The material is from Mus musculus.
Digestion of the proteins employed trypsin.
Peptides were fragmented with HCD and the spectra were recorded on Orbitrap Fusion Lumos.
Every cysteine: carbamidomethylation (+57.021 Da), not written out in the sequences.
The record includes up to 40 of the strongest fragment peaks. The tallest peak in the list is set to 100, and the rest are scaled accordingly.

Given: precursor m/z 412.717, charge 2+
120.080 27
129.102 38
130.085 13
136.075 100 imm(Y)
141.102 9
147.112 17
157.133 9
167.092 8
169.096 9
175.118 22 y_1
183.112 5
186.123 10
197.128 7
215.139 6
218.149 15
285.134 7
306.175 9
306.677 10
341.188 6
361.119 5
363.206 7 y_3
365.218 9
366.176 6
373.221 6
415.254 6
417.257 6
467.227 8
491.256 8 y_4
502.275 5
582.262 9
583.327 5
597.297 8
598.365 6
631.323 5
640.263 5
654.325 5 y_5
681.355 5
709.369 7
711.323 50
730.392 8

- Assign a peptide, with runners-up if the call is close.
  IGYQSTR
Conf.: 95%

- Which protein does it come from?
  Arylamine N-acetyltransferase 2 (Nat2, P50295), residues 10 to 16.

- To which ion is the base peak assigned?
  The signal at m/z 136.075 corresponds to imm(Y), namely the immonium ion of tyrosine.

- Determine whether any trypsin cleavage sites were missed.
  No missed cleavages.

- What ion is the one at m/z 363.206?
  m/z 363.206 = y_3; the last 3 residues (STR), charge 1+.